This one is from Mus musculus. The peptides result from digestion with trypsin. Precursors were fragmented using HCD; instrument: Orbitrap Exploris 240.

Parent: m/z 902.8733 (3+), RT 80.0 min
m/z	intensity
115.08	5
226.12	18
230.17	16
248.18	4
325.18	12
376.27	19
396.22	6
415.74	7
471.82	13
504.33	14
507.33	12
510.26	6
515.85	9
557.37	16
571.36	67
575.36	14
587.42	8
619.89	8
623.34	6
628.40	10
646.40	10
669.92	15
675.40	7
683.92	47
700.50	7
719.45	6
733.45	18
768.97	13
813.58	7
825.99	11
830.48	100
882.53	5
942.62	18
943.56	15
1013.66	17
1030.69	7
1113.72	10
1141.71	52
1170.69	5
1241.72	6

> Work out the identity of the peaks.
376.27: y1 +K[TMT6plex]
504.33: y2 +Q
575.36: y3 +A
646.40: y4 +A
830.48: y6 +PS
415.74: y6^2+
943.56: y7 +L
1170.69: y9 +NL
1241.72: y10 +A
587.42: b1 +[TMT6plex]-K[TMT6plex]
700.50: b2 +L
813.58: b3 +L
942.62: b4 +E
471.82: b4^2+
1013.66: b5 +A
507.33: b5^2+
1141.71: b6 +Q
571.36: b6^2+
619.89: b7^2+ +P
683.92: b8^2+ +Q
733.45: b9^2+ +V
768.97: b10^2+ +A
825.99: b11^2+ +N
882.53: b12^2+ +L
675.40: b8-NH3^2+
1113.72: a6
226.12: int(QP)
325.18: int(PQV)
396.22: int(PQVA)
510.26: int(PQVAN)
623.34: int(PQVANL)
230.17: cleaved tag

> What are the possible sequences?
[TMT6plex]-K[TMT6plex]LLEAQPQVANLLPSAAQK[TMT6plex] (near certain, 99%)

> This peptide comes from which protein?
EH domain-binding protein 1 (Ehbp1, Q69ZW3), residues 956 to 974.

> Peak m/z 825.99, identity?
It is b11^2+ at m/z 825.99: the first 11 residues (KLLEAQPQVAN), charge 2+.

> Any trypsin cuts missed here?
It contains 1, located after K1.